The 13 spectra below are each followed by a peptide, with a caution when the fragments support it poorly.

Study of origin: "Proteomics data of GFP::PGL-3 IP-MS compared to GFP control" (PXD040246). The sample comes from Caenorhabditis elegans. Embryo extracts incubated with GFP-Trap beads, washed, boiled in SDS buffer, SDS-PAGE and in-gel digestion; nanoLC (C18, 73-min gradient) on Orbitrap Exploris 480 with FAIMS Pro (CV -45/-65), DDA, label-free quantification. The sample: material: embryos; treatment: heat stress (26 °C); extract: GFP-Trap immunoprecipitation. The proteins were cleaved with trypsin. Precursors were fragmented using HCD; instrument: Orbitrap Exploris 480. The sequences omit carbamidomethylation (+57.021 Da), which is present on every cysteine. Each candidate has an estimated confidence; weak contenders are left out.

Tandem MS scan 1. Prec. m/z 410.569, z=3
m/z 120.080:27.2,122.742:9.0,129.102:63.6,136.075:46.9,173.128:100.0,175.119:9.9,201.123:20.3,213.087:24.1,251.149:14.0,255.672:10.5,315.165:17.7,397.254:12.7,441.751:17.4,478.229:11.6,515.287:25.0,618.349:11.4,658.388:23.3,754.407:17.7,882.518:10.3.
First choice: TVFKEDIHLK
Conf.: 0.95
Share of listed intensity explained: 65%
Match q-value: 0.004
Protein's organism: Caenorhabditis elegans
Residues the ladder does not order: T1-V2, E5-D6, H8-K10
Fragment ions: a2 at 173.128 | y1-H2O at 129.102 | immonium F at 120.080 | y8++ at 515.287 | b2 at 201.123 | y6 at 754.407 | y7++ at 441.751 | int. IH at 251.149 | y3 at 397.254 | y4++ at 255.672

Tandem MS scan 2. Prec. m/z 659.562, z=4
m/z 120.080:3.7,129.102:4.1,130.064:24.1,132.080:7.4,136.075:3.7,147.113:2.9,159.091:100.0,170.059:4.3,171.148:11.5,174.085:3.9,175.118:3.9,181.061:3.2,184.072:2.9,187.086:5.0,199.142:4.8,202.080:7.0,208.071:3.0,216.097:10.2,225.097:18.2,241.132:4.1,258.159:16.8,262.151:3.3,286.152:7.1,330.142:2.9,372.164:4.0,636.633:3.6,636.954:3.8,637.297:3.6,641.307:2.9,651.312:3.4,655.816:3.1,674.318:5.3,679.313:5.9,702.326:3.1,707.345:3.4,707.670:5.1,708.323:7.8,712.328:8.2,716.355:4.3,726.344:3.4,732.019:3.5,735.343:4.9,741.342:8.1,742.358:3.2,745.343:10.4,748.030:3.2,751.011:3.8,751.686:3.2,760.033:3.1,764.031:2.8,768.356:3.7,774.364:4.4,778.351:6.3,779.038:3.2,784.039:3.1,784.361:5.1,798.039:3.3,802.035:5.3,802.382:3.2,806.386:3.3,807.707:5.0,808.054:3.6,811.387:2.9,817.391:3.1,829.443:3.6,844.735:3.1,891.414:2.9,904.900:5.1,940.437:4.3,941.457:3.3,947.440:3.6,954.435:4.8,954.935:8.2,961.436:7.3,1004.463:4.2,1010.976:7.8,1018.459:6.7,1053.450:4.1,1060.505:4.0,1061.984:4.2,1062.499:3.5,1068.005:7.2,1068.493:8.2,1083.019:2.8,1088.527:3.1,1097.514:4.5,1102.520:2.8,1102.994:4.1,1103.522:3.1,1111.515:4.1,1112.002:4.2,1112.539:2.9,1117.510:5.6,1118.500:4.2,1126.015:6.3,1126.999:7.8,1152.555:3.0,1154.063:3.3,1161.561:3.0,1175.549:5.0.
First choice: unidentified

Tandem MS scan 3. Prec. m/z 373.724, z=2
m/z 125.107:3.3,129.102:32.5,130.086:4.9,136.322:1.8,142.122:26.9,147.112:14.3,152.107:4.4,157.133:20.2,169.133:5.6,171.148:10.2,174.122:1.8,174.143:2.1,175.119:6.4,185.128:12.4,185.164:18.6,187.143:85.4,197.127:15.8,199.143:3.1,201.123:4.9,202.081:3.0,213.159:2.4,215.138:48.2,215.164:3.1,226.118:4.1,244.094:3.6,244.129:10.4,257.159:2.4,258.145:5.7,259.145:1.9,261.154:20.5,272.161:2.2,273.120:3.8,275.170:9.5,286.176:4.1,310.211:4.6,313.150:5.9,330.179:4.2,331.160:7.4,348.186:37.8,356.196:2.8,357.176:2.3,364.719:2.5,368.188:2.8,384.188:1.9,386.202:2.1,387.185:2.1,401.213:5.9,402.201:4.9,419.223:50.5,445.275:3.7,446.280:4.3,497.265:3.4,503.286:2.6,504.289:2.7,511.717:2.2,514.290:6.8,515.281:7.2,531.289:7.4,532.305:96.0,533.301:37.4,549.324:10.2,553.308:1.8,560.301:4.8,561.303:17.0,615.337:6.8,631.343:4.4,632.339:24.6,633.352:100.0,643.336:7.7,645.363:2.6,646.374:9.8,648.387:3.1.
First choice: ITLASNK
Conf.: 0.98
Share of listed intensity explained: 69%
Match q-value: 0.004
Protein's organism: Caenorhabditis elegans
Residues the ladder does not order: none
Fragment ions: y6 at 633.352 | y5 at 532.305 | a2 at 187.143 | y4 at 419.223 | b2 at 215.138 | y3 at 348.186 | y1-H2O at 129.102 | y2 at 261.154 | int. LA-CO at 157.133 | b2-H2O at 197.127 | y1 at 147.112 | int. LA at 185.128 | y2-NH3 at 244.129 | y3-NH3 at 331.160 | y5-NH3 at 515.281 | y6-H2O at 615.337 | y5-H2O at 514.290 | y4-H2O at 401.213 | y5-NH3++ at 258.145 | y4-NH3 at 402.201 | y1-NH3 at 130.086 | b3-H2O at 310.211 | y3-H2O at 330.179 | int. TLA at 286.176 | int. ASN at 273.120 | int. SN at 202.081 | p-H2O++ at 364.719 | int. LAS at 272.161 | int. LASN at 386.202

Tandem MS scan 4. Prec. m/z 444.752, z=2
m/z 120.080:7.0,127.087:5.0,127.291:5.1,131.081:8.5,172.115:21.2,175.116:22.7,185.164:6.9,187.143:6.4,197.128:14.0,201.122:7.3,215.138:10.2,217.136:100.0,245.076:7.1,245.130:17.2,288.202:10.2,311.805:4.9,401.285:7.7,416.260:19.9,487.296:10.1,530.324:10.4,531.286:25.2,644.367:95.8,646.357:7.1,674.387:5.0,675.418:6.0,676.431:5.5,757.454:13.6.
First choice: not identified

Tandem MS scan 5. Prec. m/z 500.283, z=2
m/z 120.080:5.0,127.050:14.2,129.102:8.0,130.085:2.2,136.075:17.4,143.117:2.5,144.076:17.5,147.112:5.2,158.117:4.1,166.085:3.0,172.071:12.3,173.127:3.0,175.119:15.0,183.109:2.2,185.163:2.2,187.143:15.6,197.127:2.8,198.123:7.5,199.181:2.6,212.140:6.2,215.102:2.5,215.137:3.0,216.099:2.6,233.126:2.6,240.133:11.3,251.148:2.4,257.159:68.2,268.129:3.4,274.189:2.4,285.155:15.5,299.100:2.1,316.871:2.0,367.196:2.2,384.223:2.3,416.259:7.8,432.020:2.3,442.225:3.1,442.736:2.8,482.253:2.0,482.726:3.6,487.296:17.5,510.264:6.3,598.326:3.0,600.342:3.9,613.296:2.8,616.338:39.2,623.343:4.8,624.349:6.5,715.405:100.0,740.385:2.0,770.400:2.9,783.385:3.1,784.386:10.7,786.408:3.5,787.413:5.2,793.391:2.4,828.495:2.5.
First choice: no reliable match

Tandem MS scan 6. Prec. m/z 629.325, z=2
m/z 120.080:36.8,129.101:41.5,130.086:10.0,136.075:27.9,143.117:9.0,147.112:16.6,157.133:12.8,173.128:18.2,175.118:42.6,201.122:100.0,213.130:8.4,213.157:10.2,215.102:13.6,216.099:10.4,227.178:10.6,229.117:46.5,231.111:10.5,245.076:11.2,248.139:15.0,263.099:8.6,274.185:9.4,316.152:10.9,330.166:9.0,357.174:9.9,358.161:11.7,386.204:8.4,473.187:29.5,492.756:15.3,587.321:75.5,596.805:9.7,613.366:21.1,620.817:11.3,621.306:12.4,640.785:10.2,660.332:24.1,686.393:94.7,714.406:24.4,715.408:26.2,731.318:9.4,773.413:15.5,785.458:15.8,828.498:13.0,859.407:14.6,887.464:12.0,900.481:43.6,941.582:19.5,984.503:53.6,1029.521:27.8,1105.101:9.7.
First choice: DLEDVVGQVQR
Conf.: 0.95
Share of listed intensity explained: 48%
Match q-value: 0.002
Protein's organism: Caenorhabditis elegans
Residues the ladder does not order: D1-L2, G7-Q10
Fragment ions: a2 at 201.122 | y6 at 686.393 | y5 at 587.321 | b2 at 229.117 | y8 at 900.481 | y1 at 175.118 | b4 at 473.187 | y9 at 1029.521 | y7 at 785.458 | int. DV at 215.102 | b3 at 358.161 | p-NH3++ at 620.817 | int. ED at 245.076 | a3 at 330.166

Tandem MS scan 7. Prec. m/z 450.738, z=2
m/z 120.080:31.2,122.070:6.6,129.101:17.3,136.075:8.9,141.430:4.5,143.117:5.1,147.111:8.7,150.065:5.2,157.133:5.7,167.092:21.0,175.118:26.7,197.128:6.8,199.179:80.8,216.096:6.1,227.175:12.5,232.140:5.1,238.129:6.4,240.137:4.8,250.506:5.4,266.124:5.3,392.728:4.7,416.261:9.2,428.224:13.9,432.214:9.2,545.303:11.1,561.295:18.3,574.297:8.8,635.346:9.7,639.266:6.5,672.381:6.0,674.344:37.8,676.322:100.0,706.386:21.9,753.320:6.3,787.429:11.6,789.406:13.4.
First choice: no peptide assigned

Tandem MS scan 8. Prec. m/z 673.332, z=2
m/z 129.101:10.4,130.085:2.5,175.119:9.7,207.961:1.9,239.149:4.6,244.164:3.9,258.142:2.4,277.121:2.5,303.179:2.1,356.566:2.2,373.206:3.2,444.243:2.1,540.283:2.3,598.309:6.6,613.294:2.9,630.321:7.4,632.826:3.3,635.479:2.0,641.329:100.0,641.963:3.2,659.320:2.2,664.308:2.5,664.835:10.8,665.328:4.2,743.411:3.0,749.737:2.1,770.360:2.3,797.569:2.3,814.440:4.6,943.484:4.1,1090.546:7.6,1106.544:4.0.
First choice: no peptide assigned

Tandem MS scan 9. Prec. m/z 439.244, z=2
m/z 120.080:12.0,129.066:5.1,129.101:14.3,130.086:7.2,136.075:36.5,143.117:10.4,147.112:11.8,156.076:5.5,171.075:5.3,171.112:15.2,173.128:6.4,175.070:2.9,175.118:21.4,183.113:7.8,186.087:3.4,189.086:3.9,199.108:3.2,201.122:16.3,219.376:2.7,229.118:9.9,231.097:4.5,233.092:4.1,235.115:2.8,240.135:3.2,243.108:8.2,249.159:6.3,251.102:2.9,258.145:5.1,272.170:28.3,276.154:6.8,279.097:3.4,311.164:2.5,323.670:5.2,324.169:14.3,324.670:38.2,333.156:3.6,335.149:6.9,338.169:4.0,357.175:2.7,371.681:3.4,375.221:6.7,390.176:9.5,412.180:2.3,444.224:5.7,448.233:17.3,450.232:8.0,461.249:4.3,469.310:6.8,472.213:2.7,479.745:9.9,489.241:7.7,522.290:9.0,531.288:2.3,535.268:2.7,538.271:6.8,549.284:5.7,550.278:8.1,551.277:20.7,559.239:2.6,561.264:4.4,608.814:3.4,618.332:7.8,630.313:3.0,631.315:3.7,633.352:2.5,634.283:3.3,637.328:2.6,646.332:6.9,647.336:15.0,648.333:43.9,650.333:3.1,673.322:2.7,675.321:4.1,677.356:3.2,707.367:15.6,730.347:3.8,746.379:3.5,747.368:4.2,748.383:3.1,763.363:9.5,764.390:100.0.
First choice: IGGQFVEK
Conf.: 0.95
Share of listed intensity explained: 33%
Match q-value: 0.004
Protein's organism: Caenorhabditis elegans
Residues the ladder does not order: G3-Q4
Fragment ions: y7 at 764.390 | y6 at 707.367 | b2 at 171.112 | y1-H2O at 129.101 | immonium F at 120.080 | y1 at 147.112 | a2 at 143.117 | int. GGQF at 390.176 | y4 at 522.290 | int. GGQ at 243.108 | y1-NH3 at 130.086 | y2 at 276.154 | y3 at 375.221 | y2-H2O at 258.145 | y7-NH3 at 747.368 | int. GQF at 333.156 | y7-H2O at 746.379

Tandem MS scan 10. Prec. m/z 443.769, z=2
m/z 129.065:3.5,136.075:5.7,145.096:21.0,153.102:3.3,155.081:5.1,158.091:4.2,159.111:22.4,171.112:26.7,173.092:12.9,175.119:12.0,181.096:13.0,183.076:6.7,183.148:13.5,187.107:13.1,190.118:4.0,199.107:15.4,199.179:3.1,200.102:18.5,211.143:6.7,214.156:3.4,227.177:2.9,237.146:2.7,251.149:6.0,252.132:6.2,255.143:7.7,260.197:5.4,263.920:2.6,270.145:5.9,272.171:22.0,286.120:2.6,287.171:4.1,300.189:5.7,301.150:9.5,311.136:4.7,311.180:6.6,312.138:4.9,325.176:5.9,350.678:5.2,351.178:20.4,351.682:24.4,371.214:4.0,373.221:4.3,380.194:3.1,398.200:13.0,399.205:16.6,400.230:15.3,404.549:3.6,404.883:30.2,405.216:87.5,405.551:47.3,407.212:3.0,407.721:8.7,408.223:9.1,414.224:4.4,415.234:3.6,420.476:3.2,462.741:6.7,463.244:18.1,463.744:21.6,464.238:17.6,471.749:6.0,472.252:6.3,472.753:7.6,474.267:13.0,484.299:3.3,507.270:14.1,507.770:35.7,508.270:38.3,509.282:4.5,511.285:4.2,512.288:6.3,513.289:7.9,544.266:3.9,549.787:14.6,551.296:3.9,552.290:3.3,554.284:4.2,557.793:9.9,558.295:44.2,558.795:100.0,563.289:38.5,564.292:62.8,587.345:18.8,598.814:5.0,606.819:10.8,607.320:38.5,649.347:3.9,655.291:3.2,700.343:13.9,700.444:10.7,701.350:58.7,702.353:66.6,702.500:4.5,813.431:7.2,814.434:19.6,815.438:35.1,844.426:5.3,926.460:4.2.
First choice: SVILTPTR
Conf.: 0.40
Also possible: other [0.60]
Fragment ions: a2 at 159.111 | y5 at 587.345 | b2 at 187.107 | y4 at 474.267 | y1 at 175.119 | y6 at 700.444 | b3 at 300.189 | y3 at 373.221 | y1-NH3 at 158.091

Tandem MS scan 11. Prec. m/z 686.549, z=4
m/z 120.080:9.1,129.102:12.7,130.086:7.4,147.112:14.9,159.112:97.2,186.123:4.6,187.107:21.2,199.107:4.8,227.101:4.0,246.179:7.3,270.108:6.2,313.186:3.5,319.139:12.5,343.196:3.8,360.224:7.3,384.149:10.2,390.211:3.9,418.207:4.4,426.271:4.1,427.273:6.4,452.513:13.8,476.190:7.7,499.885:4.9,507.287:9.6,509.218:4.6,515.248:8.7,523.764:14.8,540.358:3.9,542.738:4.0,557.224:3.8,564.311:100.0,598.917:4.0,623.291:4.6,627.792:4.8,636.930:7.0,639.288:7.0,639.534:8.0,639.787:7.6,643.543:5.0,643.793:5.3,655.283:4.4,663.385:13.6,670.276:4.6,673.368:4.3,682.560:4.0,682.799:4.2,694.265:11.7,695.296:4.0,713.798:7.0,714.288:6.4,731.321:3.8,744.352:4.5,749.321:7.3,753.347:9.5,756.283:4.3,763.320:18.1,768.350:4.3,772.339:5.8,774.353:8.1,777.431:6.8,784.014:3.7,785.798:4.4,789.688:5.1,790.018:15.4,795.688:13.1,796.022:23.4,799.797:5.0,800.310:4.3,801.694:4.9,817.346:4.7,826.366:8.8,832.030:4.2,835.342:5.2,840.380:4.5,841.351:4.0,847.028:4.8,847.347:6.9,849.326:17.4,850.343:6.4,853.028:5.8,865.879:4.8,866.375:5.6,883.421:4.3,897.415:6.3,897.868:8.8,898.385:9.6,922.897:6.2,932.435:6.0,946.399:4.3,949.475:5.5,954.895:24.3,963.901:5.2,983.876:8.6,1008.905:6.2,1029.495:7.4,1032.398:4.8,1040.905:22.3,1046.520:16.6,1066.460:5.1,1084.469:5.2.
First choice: no confident match

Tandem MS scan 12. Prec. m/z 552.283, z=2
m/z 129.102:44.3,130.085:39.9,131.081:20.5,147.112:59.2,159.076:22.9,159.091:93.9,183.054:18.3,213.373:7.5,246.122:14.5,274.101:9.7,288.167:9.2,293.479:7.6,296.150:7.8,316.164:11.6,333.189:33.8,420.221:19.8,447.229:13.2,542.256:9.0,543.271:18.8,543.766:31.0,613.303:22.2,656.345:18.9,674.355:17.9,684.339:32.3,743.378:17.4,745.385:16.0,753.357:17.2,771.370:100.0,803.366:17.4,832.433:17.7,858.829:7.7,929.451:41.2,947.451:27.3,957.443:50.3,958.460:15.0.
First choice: RAQGEAASWK
Conf.: 0.90
Share of listed intensity explained: 79%
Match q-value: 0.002
Protein's organism: Caenorhabditis elegans
Residues the ladder does not order: A2-A6
Fragment ions: b8 at 771.370 | immonium W at 159.091 | y1 at 147.112 | b9 at 957.443 | y1-H2O at 129.102 | y9-H2O at 929.451 | y1-NH3 at 130.085 | y2 at 333.189 | b7 at 684.339 | p-NH3++ at 543.766 | y9 at 947.451 | int. AS at 159.076 | b6 at 613.303 | int. AS-CO at 131.081 | y3 at 420.221 | a7 at 656.345 | p-H2O++ at 543.271 | a8 at 743.378 | b8-H2O at 753.357 | y2-NH3 at 316.164

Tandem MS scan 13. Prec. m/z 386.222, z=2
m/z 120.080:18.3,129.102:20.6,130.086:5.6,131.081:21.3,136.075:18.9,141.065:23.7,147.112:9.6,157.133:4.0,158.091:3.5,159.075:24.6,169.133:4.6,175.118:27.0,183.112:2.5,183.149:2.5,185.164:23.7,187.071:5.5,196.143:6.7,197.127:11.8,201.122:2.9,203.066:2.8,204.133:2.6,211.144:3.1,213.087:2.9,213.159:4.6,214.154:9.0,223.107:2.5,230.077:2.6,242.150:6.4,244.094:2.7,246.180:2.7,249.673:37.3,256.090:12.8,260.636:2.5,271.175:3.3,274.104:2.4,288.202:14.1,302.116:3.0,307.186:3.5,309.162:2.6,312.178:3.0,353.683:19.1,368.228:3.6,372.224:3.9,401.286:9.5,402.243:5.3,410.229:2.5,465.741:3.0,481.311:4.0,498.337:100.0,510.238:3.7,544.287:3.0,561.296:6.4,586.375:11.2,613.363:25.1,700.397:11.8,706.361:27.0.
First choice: ASDPLLR
Conf.: 0.95
Share of listed intensity explained: 56%
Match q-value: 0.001
Protein's organism: Caenorhabditis elegans
Residues the ladder does not order: none
Fragment ions: y4 at 498.337 | y4++ at 249.673 | y1 at 175.118 | y5 at 613.363 | b2 at 159.075 | b2-H2O at 141.065 | a2 at 131.081 | y2 at 288.202 | b3-H2O at 256.090 | y6 at 700.397 | y3 at 401.286 | y4-NH3 at 481.311 | y1-NH3 at 158.091 | y5++ at 307.186 | y2-NH3 at 271.175 | int. PL at 211.144 | int. DP at 213.087 | int. SD at 203.066 | int. PL-CO at 183.149 | b3 at 274.104